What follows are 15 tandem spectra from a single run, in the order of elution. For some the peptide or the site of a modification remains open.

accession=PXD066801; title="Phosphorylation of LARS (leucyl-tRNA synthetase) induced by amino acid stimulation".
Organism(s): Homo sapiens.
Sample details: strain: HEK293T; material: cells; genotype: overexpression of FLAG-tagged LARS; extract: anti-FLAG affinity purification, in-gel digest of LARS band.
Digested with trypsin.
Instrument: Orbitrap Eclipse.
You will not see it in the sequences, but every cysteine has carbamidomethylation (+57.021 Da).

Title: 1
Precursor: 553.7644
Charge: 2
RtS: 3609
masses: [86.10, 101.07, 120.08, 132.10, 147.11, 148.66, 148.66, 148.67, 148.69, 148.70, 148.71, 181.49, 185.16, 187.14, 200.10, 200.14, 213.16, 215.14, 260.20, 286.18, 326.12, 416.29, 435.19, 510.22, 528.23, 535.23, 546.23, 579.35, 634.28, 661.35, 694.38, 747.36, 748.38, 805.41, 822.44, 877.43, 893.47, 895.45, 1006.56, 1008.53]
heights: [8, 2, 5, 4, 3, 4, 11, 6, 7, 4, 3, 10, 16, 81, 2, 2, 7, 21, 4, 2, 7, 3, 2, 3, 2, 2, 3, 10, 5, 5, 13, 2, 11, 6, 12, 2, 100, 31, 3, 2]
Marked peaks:
86.10,imm(L/I)
132.10,y1
213.16,y2-H2O
528.23,b5-H2O
546.23,b5
Candidate peptides:
1. ETVSEESNVL [60%]

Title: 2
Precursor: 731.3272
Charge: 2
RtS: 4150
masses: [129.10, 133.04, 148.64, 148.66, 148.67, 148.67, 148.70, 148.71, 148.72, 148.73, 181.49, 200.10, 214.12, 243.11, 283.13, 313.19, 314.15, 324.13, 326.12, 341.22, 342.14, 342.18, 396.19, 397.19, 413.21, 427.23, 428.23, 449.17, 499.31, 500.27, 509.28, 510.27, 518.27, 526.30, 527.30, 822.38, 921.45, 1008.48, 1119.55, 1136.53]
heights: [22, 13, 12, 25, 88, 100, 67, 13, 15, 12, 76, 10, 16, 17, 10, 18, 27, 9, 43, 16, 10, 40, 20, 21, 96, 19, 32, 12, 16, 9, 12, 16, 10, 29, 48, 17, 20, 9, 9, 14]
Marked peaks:
133.04,imm(C(cam))
326.12,y2
822.38,b6
921.45,b7
1008.48,b8
1136.53,b9
Candidate peptides:
1. KICYQEVSQCF [80%]

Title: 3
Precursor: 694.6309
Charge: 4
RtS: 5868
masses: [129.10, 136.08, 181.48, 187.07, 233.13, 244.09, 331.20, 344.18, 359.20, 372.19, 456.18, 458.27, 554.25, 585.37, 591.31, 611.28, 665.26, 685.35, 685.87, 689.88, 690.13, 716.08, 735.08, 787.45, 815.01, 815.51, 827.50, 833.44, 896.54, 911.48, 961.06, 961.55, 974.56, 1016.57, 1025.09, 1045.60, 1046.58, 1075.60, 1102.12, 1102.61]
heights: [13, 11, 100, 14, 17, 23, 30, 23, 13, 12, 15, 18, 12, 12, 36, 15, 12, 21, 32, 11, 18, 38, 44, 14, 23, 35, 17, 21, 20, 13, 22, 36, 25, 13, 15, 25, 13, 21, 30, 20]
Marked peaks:
129.10,y1-H2O
136.08,imm(Y)
187.07,internal-GE
244.09,internal-GEG
331.20,y3
456.18,b5-NH3
554.25,b6-H2O
591.31,y5
611.28,b7-H2O
689.88,prec-H2O++++
690.13,prec-NH3++++
716.08,y18+++
735.08,y19+++
815.01,y14++
815.51,y14++ isotope
833.44,y7
896.54,y15++
961.06,y16++
1016.57,y17-NH3++
1025.09,y17++
1102.12,y19++
Candidate peptides:
1. QTGEGVGPQEYTLLKLKVLEPYPSK selected as M+1 [90%]
Bond coverage: 9 of 24 | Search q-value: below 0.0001 | Taxon: Homo sapiens

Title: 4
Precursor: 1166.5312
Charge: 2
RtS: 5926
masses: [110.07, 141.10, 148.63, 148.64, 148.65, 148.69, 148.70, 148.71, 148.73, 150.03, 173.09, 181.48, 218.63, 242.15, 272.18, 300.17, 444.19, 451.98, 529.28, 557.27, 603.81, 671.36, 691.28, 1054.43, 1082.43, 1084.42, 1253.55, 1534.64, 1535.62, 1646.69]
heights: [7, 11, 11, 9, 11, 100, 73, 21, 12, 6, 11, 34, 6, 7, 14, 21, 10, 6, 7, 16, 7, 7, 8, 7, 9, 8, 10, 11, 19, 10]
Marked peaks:
110.07,imm(H)
272.18,a2
300.17,b2
557.27,b4
1054.43,y9-H2O
1534.64,y13
Candidate peptides:
1. IWEQIQPDLHTNDECVATY [60%]

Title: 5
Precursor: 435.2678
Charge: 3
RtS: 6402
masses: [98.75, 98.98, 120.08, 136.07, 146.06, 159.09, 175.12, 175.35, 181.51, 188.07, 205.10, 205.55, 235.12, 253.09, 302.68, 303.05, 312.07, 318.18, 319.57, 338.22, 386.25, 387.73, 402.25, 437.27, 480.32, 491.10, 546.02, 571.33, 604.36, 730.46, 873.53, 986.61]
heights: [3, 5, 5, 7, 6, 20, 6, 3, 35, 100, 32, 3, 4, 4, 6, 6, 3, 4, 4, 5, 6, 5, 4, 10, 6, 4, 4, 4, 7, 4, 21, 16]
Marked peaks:
120.08,b3-H2O++
159.09,imm(W)
205.10,y1
302.68,b6++
318.18,y2
437.27,b9++
604.36,b6
873.53,b9
986.61,b10
Candidate peptides:
1. AGKPHLVLGLLW [85%]
Mass error: +0.3 ppm | Bond coverage: 4 of 11 | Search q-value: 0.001 | Taxon: Homo sapiens | Termini: one end was not made by the enzyme

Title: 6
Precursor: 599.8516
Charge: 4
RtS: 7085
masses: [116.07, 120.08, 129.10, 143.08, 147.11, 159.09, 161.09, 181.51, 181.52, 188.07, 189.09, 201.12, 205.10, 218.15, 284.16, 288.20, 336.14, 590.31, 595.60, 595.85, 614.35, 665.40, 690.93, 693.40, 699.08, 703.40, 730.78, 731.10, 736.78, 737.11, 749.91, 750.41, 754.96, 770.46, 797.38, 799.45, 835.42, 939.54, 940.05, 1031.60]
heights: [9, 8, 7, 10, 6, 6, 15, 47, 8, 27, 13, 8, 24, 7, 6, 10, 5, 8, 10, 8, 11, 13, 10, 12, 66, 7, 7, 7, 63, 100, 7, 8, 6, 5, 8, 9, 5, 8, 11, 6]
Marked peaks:
129.10,y1-H2O
147.11,y1
161.09,a2
189.09,b2
201.12,y2-NH3
218.15,y2
284.16,b3-H2O
595.60,prec-NH3++++
595.85,prec-NH3++++ isotope
614.35,y6
665.40,y18+++
690.93,y13++
699.08,y19+++
736.78,y20+++
737.11,y20+++ isotope
754.96,y14++
770.46,y21+++
Candidate peptides:
1. STITSREIQTAVRLLLPGELAK [85%]
Mass error: -1.1 ppm | Bond coverage: 9 of 21

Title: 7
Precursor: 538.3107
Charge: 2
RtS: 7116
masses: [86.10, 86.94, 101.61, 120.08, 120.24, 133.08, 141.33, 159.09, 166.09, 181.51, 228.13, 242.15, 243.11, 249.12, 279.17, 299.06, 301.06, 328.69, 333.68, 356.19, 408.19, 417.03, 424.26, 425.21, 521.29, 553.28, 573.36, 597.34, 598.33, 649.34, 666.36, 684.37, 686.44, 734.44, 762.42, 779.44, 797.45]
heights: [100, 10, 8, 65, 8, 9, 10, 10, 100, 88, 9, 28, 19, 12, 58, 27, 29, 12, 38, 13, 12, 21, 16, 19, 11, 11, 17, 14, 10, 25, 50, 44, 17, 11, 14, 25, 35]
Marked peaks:
86.10,imm(L/I)
120.08,imm(F)
166.09,y1
242.15,b2
243.11,internal-NQ
279.17,y2
356.19,internal-QIN
597.34,b5
666.36,b6-H2O
684.37,b6
779.44,b7-H2O
797.45,b7
Candidate peptides:
1. LQINQSIIF [99%]
Mass error: -0.5 ppm | Bond coverage: 5 of 8 | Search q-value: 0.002 | Taxon: Homo sapiens | Termini: one end was not made by the enzyme

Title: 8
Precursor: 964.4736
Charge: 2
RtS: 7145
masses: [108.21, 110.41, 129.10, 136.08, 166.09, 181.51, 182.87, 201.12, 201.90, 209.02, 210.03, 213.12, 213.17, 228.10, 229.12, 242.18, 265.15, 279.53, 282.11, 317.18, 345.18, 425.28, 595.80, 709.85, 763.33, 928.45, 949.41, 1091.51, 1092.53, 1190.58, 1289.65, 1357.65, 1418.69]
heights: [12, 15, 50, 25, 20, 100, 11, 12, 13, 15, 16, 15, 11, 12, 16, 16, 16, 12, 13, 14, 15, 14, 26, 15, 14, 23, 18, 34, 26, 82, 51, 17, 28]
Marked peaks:
136.08,imm(Y)
166.09,y1
229.12,internal-VE
242.18,b2
265.15,y2
345.18,internal-STGV
595.80,b11++
709.85,b13++
928.45,b9
1091.51,b10
1190.58,b11
1289.65,b12
1418.69,b13
Candidate peptides:
1. IKWGDAGAEYVVESTGVF [90%]
Mass error: -1.9 ppm | Bond coverage: 8 of 17 | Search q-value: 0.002 | Taxon: Homo sapiens | Termini: one end was not made by the enzyme

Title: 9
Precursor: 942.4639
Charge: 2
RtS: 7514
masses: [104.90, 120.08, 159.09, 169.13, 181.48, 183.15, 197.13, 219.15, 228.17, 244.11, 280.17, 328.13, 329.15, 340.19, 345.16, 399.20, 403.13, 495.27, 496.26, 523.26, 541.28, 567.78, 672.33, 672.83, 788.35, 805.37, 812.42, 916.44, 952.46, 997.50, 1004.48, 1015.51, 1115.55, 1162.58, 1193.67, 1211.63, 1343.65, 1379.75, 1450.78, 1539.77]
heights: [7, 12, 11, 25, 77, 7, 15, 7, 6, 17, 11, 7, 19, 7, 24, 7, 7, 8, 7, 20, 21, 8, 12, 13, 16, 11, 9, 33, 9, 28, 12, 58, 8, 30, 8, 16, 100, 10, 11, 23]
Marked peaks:
120.08,imm(F)
159.09,imm(W)
244.11,b2
329.15,y2
340.19,internal-PLE
345.16,b3
523.26,b5-H2O
541.28,b5
672.33,y11++
672.83,y11++ isotope
1004.48,y8
1343.65,y11
1539.77,y13
Candidate peptides:
1. WGTPVPLEGFEDKVFY [85%]
Mass error: -0.5 ppm | Bond coverage: 5 of 15 | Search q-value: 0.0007 | Taxon: Homo sapiens | Termini: one end was not made by the enzyme

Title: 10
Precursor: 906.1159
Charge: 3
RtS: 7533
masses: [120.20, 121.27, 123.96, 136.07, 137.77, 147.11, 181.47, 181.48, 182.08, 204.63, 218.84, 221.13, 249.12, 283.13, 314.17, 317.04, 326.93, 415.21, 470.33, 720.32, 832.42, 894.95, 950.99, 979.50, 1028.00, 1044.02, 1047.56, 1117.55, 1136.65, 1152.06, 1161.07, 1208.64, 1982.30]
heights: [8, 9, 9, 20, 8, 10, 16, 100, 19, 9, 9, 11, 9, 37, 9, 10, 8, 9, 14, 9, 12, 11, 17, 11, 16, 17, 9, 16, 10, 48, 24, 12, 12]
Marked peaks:
136.07,imm(Y)
182.08,y1
221.13,a2
249.12,b2
283.13,y2
832.42,b7
950.99,b16++
979.50,b17++
1044.02,b18++
1117.55,b19++
1152.06,b20-H2O++
1161.07,b20++
Candidate peptides:
1. TFNQVEIKPEMIGHYLGEFSITY [90%]
Mass error: +0.2 ppm | Bond coverage: 9 of 22 | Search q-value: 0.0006 | Taxon: Homo sapiens | Termini: one end was not made by the enzyme

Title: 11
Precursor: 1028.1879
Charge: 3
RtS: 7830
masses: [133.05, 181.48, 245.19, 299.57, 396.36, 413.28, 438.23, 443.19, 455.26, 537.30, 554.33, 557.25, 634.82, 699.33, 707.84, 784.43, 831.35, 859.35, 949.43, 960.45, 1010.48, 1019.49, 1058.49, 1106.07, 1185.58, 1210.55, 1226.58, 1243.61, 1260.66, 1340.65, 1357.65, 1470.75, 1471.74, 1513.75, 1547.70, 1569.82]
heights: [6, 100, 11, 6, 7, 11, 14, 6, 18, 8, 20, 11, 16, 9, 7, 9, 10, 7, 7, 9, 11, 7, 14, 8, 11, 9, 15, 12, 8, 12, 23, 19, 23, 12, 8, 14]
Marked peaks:
245.19,y2
413.28,y4
438.23,b5-NH3
455.26,b5
537.30,b6-NH3
554.33,b6
784.43,y7
1185.58,b12
1243.61,y11
1340.65,y12-NH3
1357.65,y12
1470.75,y13
1513.75,b15
1569.82,y14
Candidate peptides:
1. AVGNIVTGTDEQTQVVLNCDALSHFPALL [90%]
Mass error: -0.7 ppm | Bond coverage: 10 of 28 | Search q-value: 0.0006 | Taxon: Homo sapiens | Termini: one end was not made by the enzyme

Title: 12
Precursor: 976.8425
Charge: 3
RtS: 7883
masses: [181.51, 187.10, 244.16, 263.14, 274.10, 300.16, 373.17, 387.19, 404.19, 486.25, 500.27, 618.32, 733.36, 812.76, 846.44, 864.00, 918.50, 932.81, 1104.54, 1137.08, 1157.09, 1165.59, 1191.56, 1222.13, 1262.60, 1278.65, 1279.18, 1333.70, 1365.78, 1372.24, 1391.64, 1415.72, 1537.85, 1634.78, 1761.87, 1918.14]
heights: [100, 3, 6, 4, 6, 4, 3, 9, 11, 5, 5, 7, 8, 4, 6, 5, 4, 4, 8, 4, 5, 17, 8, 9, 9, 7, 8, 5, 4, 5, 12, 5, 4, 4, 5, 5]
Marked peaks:
187.10,b2
244.16,y2
274.10,internal-SGE
373.17,b4
387.19,internal-SGEL
404.19,y3
486.25,b5
500.27,internal-KELE
618.32,y5
733.36,y6
846.44,y7
1104.54,y9
1137.08,y20++
1157.09,y21-NH3++
1165.59,y21++
1191.56,y10
1222.13,y22++
1262.60,y11
1278.65,y23++
1391.64,y12
1537.85,b15
1761.87,y15
Candidate peptides:
1. VSGELIGGLDIIKELEASEELDTICPK [99%]
Mass error: +0.3 ppm | Bond coverage: 15 of 26 | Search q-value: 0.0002 | Taxon: Homo sapiens | Termini: one end was not made by the enzyme

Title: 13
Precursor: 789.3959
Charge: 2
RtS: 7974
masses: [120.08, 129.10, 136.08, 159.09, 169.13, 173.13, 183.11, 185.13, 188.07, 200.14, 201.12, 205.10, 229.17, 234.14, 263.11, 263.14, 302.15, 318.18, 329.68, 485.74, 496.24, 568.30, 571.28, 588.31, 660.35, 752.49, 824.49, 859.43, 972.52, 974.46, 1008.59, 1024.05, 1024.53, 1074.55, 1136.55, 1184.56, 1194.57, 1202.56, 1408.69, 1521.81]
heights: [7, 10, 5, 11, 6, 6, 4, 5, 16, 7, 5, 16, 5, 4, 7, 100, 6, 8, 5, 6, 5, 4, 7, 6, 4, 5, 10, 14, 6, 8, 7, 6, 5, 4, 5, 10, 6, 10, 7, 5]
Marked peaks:
120.08,imm(F)
185.13,internal-AI
263.14,y2
571.28,b5-NH3
588.31,b5
859.43,b8
972.52,b9
1184.56,b11-H2O
1202.56,b11
Candidate peptides:
1. QFLQAAEAIDDIPF [85%]
Mass error: -0.0 ppm | Bond coverage: 5 of 13 | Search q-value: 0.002 | Taxon: Homo sapiens | Termini: one end was not made by the enzyme

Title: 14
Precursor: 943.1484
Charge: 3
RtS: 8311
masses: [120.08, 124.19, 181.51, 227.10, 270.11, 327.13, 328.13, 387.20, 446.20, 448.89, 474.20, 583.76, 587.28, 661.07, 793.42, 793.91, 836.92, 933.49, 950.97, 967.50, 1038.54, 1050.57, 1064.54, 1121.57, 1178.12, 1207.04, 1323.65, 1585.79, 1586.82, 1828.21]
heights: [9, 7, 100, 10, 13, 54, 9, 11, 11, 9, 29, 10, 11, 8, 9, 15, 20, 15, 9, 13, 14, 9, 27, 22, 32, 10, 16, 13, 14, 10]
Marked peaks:
120.08,imm(F)
270.11,b3
327.13,b4
446.20,a5
474.20,b5
587.28,b6
836.92,y16++
933.49,y9
950.97,y18++
1064.54,y20++
1585.79,y15
Candidate peptides:
1. (+26.02)-DGAGFLINLIDSPGHVDFSSEVTAALR [40%]

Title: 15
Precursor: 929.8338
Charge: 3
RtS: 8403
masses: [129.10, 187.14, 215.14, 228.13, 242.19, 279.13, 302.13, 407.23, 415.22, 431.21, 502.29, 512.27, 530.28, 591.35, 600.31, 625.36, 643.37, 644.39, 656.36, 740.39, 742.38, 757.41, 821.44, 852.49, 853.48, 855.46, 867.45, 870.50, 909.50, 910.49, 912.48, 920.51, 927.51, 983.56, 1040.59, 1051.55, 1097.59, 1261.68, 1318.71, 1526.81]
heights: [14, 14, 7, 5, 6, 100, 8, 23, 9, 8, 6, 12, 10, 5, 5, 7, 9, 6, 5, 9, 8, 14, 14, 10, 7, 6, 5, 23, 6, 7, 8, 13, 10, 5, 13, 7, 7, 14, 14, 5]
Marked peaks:
187.14,a2
215.14,b2
228.13,internal-IN
242.19,internal-LK
279.13,y2
302.13,internal-TEA
407.23,y3
415.22,internal-TEAL
431.21,b4
502.29,a5
512.27,b5-H2O
530.28,b5
591.35,y5
625.36,b6-H2O
643.37,b6
740.39,b7-NH3
757.41,b7
821.44,y7
852.49,b8-H2O
853.48,b8-NH3
870.50,b8
909.50,b9-H2O
910.49,b9-NH3
920.51,y8
927.51,b9
1040.59,b10
1051.55,y9
1261.68,y11
1318.71,y12
1526.81,b16
Candidate peptides:
1. TITDVINIGIGGSDLGPLMVTEALKPY [99%]
Mass error: +0.7 ppm | Bond coverage: 16 of 26 | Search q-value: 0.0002 | Taxon: Homo sapiens | Termini: one end was not made by the enzyme